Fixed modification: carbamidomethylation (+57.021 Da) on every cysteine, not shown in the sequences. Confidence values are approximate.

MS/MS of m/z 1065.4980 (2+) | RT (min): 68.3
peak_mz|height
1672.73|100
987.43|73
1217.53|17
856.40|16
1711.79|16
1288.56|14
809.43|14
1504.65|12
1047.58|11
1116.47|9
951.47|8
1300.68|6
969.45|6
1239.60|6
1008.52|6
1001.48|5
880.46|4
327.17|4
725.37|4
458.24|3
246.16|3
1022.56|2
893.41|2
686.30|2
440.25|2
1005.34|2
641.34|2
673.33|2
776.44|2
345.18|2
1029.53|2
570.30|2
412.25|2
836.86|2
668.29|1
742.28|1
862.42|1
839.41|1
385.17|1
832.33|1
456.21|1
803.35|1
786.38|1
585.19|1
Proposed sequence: SGLSLPASEATEPGCSQPDAR
Probability: 99%
Modified residues: only the fixed ones
Molecular formula: C86H140N26O35S
Share of listed intensity explained: 66%
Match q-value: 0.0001
Measured neutral mass: 2128.981 Da
Residues whose order the peaks leave open: S1-S4, P6-A7, S8-E9, P13-C15, S16-Q17, P18-D19, A20-R21
Explained peaks:
  1672.73 b17
  987.43 y9
  1217.53 y11
  1288.56 y12
  1504.65 y14
  1116.47 y10
  327.17 b4-18
  458.24 y4
  246.16 y2
  893.41 y17^2+
  440.25 b5-18
  673.33 y6
  345.18 b4
  836.86 y16^2+
  385.17 internal-PASE
  456.21 internal-PASEA

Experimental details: The study's record names Homo sapiens and Toxoplasma gondii RH. Sample conditions: strain: RH AP2XII-1 mAID / AP2XI-2 mAID; material: infected human foreskin fibroblast cells; genotype: AP2XII-1 and AP2XI-2 conditional double knockdown (auxin-inducible degron); treatment: indole-3-acetic acid (AP2 depletion); time: 48 h; medium: DMEM with 10% fetal bovine serum. The proteins had been digested by trypsin. The instrument in this experiment was Q Exactive HF.